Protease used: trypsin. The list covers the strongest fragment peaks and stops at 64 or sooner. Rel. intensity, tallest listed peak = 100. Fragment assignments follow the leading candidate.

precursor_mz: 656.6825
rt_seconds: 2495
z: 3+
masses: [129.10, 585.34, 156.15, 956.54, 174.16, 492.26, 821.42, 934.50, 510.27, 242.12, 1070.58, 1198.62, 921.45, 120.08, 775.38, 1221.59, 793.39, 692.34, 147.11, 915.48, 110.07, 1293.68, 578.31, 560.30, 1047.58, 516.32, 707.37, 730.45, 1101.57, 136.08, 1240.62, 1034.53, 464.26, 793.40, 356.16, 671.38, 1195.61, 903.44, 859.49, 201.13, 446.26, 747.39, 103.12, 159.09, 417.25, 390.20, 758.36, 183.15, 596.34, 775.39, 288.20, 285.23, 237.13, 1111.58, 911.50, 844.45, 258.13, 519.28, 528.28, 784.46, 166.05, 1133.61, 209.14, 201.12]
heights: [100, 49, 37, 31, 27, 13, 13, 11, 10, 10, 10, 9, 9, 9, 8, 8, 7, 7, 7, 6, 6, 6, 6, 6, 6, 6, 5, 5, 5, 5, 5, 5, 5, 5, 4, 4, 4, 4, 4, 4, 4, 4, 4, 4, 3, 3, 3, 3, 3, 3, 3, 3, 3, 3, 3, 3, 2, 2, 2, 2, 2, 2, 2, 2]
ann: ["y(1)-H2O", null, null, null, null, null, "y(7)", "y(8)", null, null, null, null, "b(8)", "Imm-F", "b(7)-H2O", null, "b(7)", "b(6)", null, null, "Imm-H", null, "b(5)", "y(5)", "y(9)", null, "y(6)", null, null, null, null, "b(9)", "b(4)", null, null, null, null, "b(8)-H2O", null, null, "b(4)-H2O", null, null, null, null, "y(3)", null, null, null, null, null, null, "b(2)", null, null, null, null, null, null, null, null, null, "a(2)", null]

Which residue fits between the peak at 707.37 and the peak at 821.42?
The residue matching the gap of 114.05 is asparagine (N), residue mass 114.04.

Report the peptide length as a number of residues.
Residue count: 17.

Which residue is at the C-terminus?
Lysine, i.e. K.

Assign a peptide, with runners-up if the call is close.
HVNLNNTQIINFVANEK 0.99

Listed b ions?
b2, b4, b5, b6, b7, b8 and b9.